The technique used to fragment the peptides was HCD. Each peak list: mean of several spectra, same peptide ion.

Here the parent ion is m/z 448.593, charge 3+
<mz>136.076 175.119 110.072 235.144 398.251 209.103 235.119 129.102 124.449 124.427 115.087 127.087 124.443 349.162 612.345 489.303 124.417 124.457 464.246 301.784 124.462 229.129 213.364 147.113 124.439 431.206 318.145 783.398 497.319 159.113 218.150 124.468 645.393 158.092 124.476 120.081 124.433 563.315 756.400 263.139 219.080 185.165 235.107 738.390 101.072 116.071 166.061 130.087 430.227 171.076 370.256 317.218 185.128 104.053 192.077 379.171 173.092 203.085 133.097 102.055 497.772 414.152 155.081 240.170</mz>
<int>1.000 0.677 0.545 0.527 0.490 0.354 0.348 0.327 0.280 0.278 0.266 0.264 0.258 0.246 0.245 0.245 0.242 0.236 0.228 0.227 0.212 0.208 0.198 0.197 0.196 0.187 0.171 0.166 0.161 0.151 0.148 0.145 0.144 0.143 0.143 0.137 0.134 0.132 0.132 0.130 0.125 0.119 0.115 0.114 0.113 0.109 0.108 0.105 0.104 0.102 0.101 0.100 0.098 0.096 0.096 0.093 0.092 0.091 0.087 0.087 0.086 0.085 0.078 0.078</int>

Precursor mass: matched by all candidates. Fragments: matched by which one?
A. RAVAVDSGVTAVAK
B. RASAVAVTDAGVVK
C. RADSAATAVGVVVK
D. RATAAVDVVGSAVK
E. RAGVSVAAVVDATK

Final answer: A, RAVAVDSGVTAVAK. Per candidate, the matched b and y ions number 10 for A, 2 for B, 1 for C, 3 for D and 1 for E.

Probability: 0.99
Fragment annotation: b4 at 398.251, y1-H2O at 129.102, b6 at 612.345, y5 at 489.303, y1 at 147.113, b5 at 497.319, y3^2 at 159.113, y2 at 218.150, y7 at 645.393, b8 at 756.400, b8-H2O at 738.390, y1-NH3 at 130.087, a4 at 370.256, y3 at 317.218